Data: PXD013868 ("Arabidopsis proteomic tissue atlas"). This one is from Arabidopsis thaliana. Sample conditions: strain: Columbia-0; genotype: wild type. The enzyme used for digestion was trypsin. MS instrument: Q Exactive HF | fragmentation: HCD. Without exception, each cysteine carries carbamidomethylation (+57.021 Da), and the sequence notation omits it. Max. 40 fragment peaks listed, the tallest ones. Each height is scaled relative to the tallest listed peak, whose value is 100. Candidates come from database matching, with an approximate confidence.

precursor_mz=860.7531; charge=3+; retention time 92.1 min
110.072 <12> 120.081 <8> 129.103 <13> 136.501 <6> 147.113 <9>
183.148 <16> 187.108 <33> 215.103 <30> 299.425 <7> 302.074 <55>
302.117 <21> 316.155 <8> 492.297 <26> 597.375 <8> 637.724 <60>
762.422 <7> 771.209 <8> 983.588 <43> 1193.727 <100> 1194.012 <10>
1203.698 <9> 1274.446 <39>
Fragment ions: 147.11 [y(1)], 983.59 [y(10)], 492.30 [y(10)^2], 1193.73 [y(12)], 597.38 [y(12)^2], 1274.45 [b(11)], 637.72 [b(11)^2], 129.10 [y(1)-18], 110.07 [immonium H]
What it could be: {"HM[Oxidation]IEDDCADNGIPLPNVTGAILAK": 0.60}
Observed mass: 2579.237 Da